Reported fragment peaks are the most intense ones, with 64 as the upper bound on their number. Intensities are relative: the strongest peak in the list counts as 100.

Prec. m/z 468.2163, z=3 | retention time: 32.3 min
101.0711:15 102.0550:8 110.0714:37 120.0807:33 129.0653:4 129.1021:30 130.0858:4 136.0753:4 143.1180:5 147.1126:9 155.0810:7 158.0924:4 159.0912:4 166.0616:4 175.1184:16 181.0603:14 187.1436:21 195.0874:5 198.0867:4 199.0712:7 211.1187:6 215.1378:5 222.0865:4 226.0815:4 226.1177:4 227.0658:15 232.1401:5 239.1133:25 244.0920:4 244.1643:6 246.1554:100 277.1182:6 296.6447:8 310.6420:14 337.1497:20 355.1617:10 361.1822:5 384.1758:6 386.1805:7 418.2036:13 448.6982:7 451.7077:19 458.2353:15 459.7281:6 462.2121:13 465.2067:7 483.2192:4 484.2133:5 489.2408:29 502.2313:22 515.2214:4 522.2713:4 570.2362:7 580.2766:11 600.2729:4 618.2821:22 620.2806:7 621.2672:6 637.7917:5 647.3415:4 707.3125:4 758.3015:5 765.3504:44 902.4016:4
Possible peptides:
  QN(deam)GVTHFEAGDAR, probability 99%
Modified residues: deamidation on N2
Elemental formula: C58H87N19O22
Calculated mass: 1401.6273 Da
Backbone bonds with an ion: 11 of 12
Neutral mass: 1401.627 Da
Order not shown by the fragments: G3-V4
Ions assigned:
101.0711 15 a1
102.0550 8 imm E
110.0714 37 imm H
120.0807 33 imm F
129.0653 4 internal-AG
129.1021 30 ?
130.0858 4 ?
136.0753 4 ?
143.1180 5 ?
147.1126 9 ?
155.0810 7 ?
158.0924 4 y1-NH3
159.0912 4 ?
166.0616 4 ?
175.1184 16 y1
181.0603 14 ?
187.1436 21 ?
195.0874 5 ?
198.0867 4 ?
199.0712 7 ?
211.1187 6 internal-TH-CO
215.1378 5 ?
222.0865 4 ?
226.0815 4 b2-H2O
226.1177 4 ?
227.0658 15 b2-NH3
232.1401 5 ?
239.1133 25 internal-TH
244.0920 4 b2
244.1643 6 ?
246.1554 100 y2
277.1182 6 internal-FE
296.6447 8 ?
310.6420 14 b6-H2O(2+)
337.1497 20 ?
355.1617 10 ?
361.1822 5 y3
384.1758 6 b7-H2O(2+)
386.1805 7 internal-THF
418.2036 13 y4
448.6982 7 b8-H2O(2+)
451.7077 19 y8(2+)
458.2353 15 ?
459.7281 6 ?
462.2121 13 parent-H2O(3+)
465.2067 7 ?
483.2192 4 b5-H2O
484.2133 5 ?
489.2408 29 y5
502.2313 22 y9(2+)
515.2214 4 internal-THFE
522.2713 4 ?
570.2362 7 b11-H2O(2+)
580.2766 11 y11(2+)
600.2729 4 y6-H2O
618.2821 22 y6
620.2806 7 b6-H2O
621.2672 6 b6-NH3
637.7917 5 y12(2+)
647.3415 4 ?
707.3125 4 ?
758.3015 5 ?
765.3504 44 y7
902.4016 4 y8

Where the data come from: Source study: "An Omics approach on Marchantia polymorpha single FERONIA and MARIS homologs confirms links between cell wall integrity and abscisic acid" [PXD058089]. Source species: Marchantia polymorpha. Experimental condition: run type: fraction series; material: thallus with rhizoids; pooled conditions: Tak-1, Tak-2, Mpfer-1, Mpmri-1; extract: strong cation exchange fractionation; fraction: SCX fraction 7. The protein sample was treated with trypsin for digestion. The measurements used Q Exactive Plus as the mass spectrometer and HCD for fragmentation.